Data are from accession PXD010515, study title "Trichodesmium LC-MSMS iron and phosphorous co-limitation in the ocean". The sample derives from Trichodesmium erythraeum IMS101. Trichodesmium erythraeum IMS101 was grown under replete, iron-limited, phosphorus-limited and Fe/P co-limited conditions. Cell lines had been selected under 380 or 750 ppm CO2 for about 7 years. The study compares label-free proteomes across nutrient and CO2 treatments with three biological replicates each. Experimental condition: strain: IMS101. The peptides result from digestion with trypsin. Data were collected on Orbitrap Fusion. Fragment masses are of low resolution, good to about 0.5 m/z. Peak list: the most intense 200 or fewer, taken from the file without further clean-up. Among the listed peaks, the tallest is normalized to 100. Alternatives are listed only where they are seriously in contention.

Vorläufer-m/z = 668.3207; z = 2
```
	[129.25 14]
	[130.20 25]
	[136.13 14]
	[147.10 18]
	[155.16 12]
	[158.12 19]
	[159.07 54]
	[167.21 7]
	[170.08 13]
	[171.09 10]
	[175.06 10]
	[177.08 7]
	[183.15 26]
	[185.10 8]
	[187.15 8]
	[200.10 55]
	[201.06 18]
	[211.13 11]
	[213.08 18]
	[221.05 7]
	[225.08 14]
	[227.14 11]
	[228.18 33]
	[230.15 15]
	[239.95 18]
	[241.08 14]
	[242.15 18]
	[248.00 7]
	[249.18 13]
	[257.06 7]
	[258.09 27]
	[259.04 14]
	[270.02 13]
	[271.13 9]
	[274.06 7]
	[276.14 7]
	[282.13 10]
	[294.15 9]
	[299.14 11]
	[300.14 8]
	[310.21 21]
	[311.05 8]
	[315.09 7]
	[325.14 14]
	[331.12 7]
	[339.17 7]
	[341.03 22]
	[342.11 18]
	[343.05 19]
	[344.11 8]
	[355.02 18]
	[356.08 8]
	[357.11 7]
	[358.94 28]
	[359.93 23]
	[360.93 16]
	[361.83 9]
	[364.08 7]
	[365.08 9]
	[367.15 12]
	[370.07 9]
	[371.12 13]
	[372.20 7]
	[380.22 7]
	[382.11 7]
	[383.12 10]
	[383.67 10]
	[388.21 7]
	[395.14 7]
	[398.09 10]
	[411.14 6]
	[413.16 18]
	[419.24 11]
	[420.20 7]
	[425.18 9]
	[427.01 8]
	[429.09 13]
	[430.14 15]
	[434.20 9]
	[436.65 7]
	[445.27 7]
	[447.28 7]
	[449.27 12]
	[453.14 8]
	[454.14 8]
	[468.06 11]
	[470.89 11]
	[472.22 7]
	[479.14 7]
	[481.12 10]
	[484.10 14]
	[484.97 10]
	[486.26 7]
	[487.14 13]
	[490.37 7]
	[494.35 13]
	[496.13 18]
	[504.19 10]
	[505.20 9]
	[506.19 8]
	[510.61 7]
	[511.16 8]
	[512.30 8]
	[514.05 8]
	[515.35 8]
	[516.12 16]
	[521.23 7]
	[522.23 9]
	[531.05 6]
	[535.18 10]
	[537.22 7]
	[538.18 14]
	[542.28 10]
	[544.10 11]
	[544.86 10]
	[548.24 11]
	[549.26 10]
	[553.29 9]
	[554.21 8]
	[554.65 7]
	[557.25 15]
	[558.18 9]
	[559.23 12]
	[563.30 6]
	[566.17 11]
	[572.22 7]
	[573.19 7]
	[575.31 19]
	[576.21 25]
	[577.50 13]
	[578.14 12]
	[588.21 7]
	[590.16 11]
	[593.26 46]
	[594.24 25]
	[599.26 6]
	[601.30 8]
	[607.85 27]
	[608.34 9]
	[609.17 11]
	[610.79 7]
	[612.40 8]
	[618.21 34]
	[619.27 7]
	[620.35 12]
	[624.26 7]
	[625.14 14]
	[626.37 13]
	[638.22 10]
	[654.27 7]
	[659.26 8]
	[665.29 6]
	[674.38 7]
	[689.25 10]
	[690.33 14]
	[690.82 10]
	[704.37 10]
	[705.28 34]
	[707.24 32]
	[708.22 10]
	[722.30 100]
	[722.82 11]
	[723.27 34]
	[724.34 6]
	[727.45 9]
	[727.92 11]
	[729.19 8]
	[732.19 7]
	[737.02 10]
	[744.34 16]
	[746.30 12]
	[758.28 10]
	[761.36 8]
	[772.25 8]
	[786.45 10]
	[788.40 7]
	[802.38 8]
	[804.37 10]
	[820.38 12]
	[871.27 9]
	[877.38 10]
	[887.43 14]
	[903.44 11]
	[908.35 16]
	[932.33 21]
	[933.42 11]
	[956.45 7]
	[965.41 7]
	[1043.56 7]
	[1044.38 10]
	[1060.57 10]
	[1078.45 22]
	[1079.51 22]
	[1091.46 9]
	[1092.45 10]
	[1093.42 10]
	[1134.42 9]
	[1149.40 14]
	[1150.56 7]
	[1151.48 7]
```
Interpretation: WANGSINPEGYK
Estimated confidence: 0.99
Mods: none
Chemical formula: C60H86N16O19
Precursor error: +1.0 ppm
Share of listed intensity explained: 13%
Order not fixed by the main ion series: W1-A2, N3-G4
Fragment assignments:
* 147.10 = y1
* 310.21 = y2
* 367.15 = y3
* 496.13 = y4
* 593.26 = y5
* 707.24 = y6
* 820.38 = y7
* 1078.45 = y10
* 258.09 = b2
* 429.09 = b4
* 516.12 = b5
* 479.14 = y4-NH3
* 576.21 = y5-NH3
* 355.02 = b3-NH3
* 411.14 = b4-H2O
* 230.15 = a2
* 136.13 = immonium Y
* 708.22 = y6 iso1